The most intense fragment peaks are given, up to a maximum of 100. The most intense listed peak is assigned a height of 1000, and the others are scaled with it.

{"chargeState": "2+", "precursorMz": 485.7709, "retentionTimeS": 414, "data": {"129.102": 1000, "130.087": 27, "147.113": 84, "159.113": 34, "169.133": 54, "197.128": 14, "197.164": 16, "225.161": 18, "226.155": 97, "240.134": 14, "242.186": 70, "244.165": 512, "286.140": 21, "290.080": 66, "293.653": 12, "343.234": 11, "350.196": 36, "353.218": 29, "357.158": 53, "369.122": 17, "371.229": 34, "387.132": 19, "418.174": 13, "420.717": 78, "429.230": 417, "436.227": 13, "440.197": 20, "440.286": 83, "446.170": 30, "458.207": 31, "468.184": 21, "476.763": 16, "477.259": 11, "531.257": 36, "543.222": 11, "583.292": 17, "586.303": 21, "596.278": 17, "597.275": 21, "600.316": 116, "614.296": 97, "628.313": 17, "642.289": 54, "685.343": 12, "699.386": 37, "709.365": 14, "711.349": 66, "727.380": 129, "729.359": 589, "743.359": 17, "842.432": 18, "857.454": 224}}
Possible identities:
- IKEC(cam)PVPK, probability 0.99
Matched intensity: 88%
Protein match: NADPH oxidase 2 (Cybb, A0A9K3Y6N7)
Location: 254-261
Organism: Rattus norvegicus
Neutral mass: 969.527 Da
Order not shown by the fragments: none
Annotated peaks: y1 at 147.113; y2 at 244.165; y3 at 343.234; y4 at 440.286; y5 at 600.316; y6 at 729.359; y7 at 857.454; y7^2 at 429.230; b2 at 242.186; b3 at 371.229; b4 at 531.257; b5 at 628.313; b6 at 727.380; y1-H2O at 129.102; y1-NH3 at 130.087; y2-H2O at 226.155; y5-NH3 at 583.292; y6-H2O at 711.349; y7-NH3^2 at 420.717; b2-NH3 at 225.161; b3-H2O at 353.218; b6-H2O at 709.365; a6 at 699.386; prec-H2O^2 at 476.763; prec-NH3^2 at 477.259; int. PV-CO at 169.133; int. PV at 197.128; int. EC(cam) at 290.080; int. C(cam)PV at 357.158; int. EC(cam)P-H2O at 369.122; int. EC(cam)P at 387.132; int. KEC(cam) at 418.174

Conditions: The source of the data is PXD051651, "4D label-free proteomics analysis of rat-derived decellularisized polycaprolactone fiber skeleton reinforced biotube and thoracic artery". Organism of origin: Rattus norvegicus. The sample: material: decellularized polycaprolactone fiber reinforced biotube. Protease used: trypsin. These are HCD spectra acquired on Orbitrap Fusion.